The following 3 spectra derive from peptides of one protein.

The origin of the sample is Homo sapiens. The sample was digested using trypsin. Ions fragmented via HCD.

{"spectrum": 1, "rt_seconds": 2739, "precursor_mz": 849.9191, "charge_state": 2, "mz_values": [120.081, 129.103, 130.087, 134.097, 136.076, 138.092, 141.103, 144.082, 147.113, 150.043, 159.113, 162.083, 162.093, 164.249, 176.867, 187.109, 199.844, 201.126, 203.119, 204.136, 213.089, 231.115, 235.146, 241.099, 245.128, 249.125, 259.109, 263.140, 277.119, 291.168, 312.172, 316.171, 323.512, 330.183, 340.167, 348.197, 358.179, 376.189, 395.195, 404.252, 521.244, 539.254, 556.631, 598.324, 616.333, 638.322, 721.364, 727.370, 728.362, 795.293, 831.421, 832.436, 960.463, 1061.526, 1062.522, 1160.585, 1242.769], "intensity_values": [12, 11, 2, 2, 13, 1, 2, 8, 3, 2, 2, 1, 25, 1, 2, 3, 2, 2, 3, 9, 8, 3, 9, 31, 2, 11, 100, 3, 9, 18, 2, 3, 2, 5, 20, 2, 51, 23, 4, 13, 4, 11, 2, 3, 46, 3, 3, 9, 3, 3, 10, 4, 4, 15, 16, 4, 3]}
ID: [+42.0106]-FSVYVTESQPDLSGK
Certainty: confident, 99%
Peaks accounted for:
120.081  imm F
129.103  y1-H2O
130.087  y1-NH3
136.076  imm Y
147.113  y1
162.093  a1
187.109  y2-NH3
201.126  int(VT)
204.136  y2
213.089  int(PD)
235.146  int(VY-CO)
249.125  a2
259.109  b2-H2O
263.140  int(VY)
277.119  b2
291.168  y3
348.197  a3
358.179  b3-H2O
376.189  b3
404.252  y4
521.244  b4-H2O
539.254  b4
598.324  y6-H2O
616.333  y6
638.322  b5
721.364  b6-H2O
727.370  y7-NH3
831.421  y8
960.463  y9
1061.526  y10
1062.522  y10 13C
1160.585  y11

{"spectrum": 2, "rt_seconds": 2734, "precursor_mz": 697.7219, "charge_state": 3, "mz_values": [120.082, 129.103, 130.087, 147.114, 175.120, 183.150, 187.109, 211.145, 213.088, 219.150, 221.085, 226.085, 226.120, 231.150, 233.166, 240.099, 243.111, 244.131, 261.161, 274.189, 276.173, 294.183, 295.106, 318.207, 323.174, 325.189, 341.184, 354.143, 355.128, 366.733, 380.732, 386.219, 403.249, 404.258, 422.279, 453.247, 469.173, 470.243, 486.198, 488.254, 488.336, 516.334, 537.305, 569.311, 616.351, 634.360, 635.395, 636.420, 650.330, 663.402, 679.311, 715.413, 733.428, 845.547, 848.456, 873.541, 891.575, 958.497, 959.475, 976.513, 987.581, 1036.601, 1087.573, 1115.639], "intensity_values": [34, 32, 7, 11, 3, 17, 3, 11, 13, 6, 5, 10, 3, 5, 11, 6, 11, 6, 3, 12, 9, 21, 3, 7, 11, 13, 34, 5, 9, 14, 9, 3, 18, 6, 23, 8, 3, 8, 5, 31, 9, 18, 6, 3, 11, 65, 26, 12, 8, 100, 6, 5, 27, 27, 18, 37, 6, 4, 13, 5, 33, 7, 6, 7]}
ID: FVRLFPLNQQDVPDKFK
Certainty: confident, 99%
Peaks accounted for:
120.082  imm F
129.103  y1-H2O
130.087  y1-NH3
147.114  y1
183.150  int(PL-CO)
211.145  int(PL)
213.088  int(PD)
219.150  a2
233.166  int(LF-CO)
243.111  int(NQ)
244.131  int(DK)
261.161  int(LF)
276.173  y2-H2O
294.183  y2
325.189  int(PLN)
341.184  int(PDK)
380.732  b6^2
386.219  b3-NH3
403.249  b3
422.279  y3
453.247  int(PLNQ)
486.198  int(NQQD)
488.254  int(PDKF)
488.336  a4
516.334  b4
537.305  y4
616.351  y5-H2O
634.360  y5
663.402  b5
715.413  y6-H2O
733.428  y6
845.547  a7
848.456  y7
873.541  b7
958.497  y8-H2O
976.513  y8
987.581  b8
1115.639  b9

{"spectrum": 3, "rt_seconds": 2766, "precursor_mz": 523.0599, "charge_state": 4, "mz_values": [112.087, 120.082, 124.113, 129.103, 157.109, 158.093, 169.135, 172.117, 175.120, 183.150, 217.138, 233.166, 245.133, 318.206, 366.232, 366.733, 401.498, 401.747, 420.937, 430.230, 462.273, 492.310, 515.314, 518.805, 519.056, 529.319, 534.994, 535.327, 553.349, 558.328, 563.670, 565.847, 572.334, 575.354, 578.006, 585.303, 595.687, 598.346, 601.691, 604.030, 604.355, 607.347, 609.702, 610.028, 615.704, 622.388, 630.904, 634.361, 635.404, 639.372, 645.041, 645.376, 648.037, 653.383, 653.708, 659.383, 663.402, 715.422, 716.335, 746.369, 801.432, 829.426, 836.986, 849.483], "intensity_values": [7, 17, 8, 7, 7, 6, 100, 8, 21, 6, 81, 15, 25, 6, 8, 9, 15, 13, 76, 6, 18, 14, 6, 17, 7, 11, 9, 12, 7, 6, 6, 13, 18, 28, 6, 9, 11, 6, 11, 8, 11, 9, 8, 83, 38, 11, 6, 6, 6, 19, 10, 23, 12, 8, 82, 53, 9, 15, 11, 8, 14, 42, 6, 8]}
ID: IMIERGELFLRRISLSR
Certainty: confident, 99%
Peaks accounted for:
112.087  imm R-NH3
120.082  imm F
157.109  y1-H2O
158.093  y1-NH3
175.120  y1
217.138  a2
245.133  b2
366.232  y6^2
420.937  y10^3
462.273  y4
492.310  y8-NH3^2
518.805  prec-NH3^4
519.056  prec-NH3^4 13C
534.994  y13^3
535.327  y13^3 13C
558.328  y5-NH3
565.847  y9-NH3^2
572.334  b14^3
575.354  y5
578.006  y14^3
610.028  b15^3
615.704  y15^3
622.388  y10-NH3^2
630.904  y10^2
659.383  y16^3
715.422  y12-NH3^2
801.432  a7
829.426  b7
849.483  b14-NH3^2

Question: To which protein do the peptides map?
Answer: Translation initiation factor eIF2B subunit alpha (EIF2B1, Q14232).

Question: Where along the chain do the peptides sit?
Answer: IMIERGELFLRRISLSR (92-108), FSVYVTESQPDLSGK (148-162), FVRLFPLNQQDVPDKFK (235-251).

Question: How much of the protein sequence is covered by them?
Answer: The peptides cover 49 of the 305 residues, i.e. 16%.